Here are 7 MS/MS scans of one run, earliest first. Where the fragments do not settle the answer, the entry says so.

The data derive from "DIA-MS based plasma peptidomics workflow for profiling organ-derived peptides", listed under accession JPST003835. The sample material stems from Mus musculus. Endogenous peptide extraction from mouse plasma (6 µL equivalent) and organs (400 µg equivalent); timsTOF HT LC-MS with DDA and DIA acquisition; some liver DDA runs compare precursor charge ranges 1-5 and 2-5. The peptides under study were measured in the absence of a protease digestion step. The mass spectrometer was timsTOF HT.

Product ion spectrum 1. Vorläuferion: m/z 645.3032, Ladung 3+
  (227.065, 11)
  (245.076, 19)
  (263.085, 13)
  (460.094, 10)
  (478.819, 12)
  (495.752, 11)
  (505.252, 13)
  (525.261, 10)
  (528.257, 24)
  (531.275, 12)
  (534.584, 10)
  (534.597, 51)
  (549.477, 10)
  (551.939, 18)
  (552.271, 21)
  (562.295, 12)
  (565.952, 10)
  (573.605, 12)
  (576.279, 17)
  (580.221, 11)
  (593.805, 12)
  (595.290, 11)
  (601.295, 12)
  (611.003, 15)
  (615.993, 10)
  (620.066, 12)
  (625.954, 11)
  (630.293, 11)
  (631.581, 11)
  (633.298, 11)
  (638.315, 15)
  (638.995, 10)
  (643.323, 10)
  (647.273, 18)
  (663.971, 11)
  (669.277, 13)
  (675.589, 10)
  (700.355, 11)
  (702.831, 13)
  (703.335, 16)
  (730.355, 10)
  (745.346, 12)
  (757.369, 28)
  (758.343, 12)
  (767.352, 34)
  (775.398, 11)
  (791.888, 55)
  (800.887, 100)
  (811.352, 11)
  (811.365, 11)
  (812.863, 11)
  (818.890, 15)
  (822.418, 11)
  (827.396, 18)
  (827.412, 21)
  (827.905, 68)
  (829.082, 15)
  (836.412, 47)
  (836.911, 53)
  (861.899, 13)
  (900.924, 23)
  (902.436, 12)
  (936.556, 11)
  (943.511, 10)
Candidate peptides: {"VNVGSDGKAHFSISNSAED": 0.85}
Modified residues: none | Precursor error: +3.3 ppm | Order not fixed by the main ion series: V1-V3, G4-K8, A9-S14, N15-S16
Ions assigned: 263.085 (y2 +ED), 811.365 (y16++), 757.369 (b8), 700.355 (b14++), 800.887 (b16++ +NS), 836.412 (b17++ +A), 900.924 (b18++ +E), 245.076 (y2-H2O), 791.888 (b16-H2O++), 827.396 (b17-H2O++), 827.905 (b17-NH3++), 836.911 (b17++ 13C)

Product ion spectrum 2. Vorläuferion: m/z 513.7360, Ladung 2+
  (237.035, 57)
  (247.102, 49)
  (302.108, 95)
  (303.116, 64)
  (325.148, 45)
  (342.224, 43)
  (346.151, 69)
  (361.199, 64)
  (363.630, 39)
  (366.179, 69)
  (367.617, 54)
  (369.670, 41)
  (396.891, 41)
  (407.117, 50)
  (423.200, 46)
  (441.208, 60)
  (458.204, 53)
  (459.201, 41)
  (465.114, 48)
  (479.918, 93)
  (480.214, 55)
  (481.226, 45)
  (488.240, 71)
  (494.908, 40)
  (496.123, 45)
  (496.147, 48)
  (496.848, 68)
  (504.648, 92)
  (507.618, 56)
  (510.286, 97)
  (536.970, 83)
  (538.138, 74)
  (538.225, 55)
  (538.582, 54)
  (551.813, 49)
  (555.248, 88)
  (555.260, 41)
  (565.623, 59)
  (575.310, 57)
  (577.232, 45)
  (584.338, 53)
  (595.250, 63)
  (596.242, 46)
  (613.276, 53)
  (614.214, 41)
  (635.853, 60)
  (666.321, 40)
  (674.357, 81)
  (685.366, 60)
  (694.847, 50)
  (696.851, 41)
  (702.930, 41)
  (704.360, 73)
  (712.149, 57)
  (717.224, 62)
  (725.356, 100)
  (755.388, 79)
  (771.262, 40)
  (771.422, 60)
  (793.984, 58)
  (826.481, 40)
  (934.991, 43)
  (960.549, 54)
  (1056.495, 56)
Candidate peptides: {"DWIGPPNNN": 0.65}
Ions assigned: 247.102 (y2 +NN), 458.204 (y4 +PN), 555.248 (y5 +P), 725.356 (y7 +IG), 302.108 (b2 +DW), 666.321 (b6), 538.225 (y5-NH3), 595.250 (y6-NH3)

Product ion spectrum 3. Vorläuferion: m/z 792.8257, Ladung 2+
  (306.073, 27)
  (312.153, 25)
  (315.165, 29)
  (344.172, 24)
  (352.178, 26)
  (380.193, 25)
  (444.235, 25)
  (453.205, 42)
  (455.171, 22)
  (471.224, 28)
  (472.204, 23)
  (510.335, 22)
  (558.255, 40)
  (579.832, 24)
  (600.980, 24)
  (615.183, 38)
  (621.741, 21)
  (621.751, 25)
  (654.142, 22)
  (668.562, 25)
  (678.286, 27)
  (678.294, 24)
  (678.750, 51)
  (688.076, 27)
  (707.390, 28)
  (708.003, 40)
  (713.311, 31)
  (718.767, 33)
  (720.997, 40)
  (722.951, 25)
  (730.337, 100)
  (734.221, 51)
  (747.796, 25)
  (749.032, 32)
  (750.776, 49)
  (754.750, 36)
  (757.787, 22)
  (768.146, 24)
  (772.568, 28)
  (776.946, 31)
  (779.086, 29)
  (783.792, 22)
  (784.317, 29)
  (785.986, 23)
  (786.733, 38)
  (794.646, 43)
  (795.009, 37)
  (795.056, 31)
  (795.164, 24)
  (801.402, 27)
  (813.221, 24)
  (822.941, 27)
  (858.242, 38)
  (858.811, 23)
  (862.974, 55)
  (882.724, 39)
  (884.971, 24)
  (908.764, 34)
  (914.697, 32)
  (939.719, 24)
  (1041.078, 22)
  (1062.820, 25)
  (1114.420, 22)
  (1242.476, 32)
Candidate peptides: unknown

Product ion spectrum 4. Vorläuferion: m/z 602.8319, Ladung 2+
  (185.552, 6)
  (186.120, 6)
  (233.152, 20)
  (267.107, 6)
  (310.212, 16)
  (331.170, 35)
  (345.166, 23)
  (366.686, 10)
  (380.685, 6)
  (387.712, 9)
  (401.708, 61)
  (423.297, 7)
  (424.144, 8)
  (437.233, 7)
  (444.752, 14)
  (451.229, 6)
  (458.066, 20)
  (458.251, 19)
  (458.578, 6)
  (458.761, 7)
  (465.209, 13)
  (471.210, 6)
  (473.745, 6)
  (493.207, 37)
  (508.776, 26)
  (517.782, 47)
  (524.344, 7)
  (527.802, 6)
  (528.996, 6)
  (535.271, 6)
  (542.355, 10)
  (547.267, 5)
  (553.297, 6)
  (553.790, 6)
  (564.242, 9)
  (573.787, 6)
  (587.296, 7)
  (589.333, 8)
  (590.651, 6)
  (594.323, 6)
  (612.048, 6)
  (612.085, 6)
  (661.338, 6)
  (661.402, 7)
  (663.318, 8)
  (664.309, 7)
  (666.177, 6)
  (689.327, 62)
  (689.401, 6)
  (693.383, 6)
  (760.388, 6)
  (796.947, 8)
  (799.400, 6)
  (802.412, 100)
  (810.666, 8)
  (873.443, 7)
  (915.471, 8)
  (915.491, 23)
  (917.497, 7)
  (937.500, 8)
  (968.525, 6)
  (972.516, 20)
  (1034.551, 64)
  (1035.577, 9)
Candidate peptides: {"VAFLQENIGTL": 0.75}
Ions assigned: 233.152 (y2 +TL), 1034.551 (y9), 802.412 (b7), 915.491 (b8 +I), 972.516 (b9 +G), 594.323 (parent-NH3++)

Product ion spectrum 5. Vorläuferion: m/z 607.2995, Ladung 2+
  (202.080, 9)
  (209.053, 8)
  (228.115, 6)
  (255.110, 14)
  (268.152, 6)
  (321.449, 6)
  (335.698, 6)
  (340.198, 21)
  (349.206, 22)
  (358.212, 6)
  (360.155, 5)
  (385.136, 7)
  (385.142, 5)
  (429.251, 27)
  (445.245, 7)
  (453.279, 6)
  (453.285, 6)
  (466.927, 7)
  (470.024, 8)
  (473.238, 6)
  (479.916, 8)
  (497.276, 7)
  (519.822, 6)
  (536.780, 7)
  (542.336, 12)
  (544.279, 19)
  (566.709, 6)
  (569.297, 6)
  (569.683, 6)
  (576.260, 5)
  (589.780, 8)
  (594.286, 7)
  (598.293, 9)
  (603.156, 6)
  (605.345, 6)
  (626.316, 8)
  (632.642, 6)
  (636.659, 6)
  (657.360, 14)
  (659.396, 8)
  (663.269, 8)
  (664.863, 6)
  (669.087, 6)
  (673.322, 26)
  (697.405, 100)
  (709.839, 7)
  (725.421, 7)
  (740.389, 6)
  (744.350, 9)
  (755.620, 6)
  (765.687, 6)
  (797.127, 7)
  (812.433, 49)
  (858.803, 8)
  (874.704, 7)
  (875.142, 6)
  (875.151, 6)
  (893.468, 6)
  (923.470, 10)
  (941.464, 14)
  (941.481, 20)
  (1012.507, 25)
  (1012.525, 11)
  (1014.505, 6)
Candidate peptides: {"NSAEDPFIAIH": 0.98}
Modified residues: none | Precursor error: +5.7 ppm | Order not fixed by the main ion series: N1-S2, P6-F7, A9-H11
Ions assigned: 340.198 (y3 +AIH), 453.279 (y4 +I), 697.405 (y6 +PF), 349.206 (y6++), 812.433 (y7 +D), 941.481 (y8 +E), 1012.507 (y9 +A), 202.080 (b2 +NS), 923.470 (y8-H2O), 255.110 (b3-H2O), 385.136 (b4-NH3), 598.293 (parent-H2O++), 358.212 (int(PFI)), 360.155 (int(DPF)), 429.251 (int(PFIA)), 473.238 (int(DPFI)), 542.336 (int(PFIAI))

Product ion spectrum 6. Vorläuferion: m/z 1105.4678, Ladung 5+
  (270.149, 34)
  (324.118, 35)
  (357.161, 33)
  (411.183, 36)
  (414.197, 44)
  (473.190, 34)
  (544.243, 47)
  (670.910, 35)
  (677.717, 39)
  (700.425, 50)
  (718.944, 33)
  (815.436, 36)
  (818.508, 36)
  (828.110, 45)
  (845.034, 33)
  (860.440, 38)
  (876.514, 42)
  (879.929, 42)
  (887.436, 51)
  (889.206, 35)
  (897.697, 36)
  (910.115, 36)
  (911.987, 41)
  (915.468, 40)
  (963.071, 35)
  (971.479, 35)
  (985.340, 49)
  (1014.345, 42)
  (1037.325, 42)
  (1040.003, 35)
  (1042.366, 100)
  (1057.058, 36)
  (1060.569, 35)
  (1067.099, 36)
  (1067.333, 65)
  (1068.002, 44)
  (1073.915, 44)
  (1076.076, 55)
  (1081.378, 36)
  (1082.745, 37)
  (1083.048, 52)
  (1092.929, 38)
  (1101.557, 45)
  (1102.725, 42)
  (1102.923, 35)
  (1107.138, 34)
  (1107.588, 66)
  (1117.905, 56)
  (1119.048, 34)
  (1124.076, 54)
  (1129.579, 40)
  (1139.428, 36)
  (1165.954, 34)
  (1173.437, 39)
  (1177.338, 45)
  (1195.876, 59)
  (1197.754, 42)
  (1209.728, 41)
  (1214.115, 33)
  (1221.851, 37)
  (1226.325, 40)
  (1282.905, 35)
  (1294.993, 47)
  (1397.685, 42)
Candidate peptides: no reliable match

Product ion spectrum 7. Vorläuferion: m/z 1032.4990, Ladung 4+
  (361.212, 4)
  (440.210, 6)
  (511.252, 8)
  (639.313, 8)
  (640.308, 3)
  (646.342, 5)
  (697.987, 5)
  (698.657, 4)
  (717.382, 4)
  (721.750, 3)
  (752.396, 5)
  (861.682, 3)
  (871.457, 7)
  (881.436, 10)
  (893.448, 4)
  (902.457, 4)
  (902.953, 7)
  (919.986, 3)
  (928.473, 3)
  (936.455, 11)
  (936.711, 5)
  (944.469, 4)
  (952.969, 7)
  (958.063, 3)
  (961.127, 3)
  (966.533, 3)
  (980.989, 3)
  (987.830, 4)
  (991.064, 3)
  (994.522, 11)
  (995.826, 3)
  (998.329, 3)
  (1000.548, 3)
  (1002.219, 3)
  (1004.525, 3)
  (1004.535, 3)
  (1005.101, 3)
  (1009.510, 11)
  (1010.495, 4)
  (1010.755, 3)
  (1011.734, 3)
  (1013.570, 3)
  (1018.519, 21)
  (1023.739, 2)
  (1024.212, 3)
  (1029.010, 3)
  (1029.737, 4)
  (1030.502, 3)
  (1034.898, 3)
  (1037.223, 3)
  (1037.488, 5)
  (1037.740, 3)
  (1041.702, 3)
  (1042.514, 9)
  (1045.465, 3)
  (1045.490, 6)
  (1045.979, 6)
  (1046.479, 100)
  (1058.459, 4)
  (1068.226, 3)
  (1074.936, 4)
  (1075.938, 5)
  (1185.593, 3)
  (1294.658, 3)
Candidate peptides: none found